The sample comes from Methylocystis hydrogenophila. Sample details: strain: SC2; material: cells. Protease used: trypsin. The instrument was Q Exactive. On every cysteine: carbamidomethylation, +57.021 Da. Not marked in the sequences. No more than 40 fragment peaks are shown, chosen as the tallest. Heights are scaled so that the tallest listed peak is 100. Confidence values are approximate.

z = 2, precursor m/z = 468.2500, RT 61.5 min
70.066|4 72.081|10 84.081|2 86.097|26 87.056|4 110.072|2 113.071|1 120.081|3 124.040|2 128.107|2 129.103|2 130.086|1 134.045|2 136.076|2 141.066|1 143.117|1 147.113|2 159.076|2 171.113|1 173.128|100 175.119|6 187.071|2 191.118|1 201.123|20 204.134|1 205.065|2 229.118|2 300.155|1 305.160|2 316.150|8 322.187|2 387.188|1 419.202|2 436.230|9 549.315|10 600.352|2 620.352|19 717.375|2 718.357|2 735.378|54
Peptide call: SLDALNFR
Confidence: firm, 99%
Modified residues: none
Calculated mass: 934.4872 Da
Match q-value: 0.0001
Order taken from the database: S1-L2
Peaks accounted for: y1 175.119; y2 322.187; y3 436.230; y4 549.315; y5 620.352; y6 735.378; b2 201.123; b3 316.150; b4 387.188; y2-NH3 305.160; y3-NH3 419.202; y6-NH3 718.357; a2 173.128; int. DA-CO 159.076; int. DA 187.071; int. LD 229.118; int. LDA 300.155; L/I immonium 86.097; N immonium 87.056; F immonium 120.081